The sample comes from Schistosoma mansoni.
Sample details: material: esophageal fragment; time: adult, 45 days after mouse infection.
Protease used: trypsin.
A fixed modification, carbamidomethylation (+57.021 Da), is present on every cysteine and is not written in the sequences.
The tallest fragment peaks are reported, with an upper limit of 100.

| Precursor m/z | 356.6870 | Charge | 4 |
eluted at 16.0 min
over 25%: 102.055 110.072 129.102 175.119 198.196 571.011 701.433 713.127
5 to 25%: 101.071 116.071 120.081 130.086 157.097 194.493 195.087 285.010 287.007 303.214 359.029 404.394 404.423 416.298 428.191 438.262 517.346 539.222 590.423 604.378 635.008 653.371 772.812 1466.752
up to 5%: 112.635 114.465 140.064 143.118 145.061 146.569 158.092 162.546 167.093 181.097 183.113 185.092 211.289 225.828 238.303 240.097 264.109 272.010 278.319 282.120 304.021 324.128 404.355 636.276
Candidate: SPSGHEQPSTLKR
Match probability: 0.99
Alternatives: none
PTMs: none; Formula: C59H98N20O21; Monoisotopic mass: 1422.7215 Da; Mass error: -1.9 ppm; Backbone bonds with an ion: 7 of 12; Stretches of unproven order: S1-P2, S3-Q7
Assignments: y1 (175.119); y2 (303.214); y3 (416.298); y4 (517.346); y5 (604.378); y6 (701.433); b2 (185.092); y1-NH3 (158.092); a2 (157.097); SGH-H2O internal (264.109); SGH internal (282.120); GHE internal (324.128); PSGHEQ internal (636.276); Imm-Q (101.071); Imm-E (102.055); Imm-H (110.072)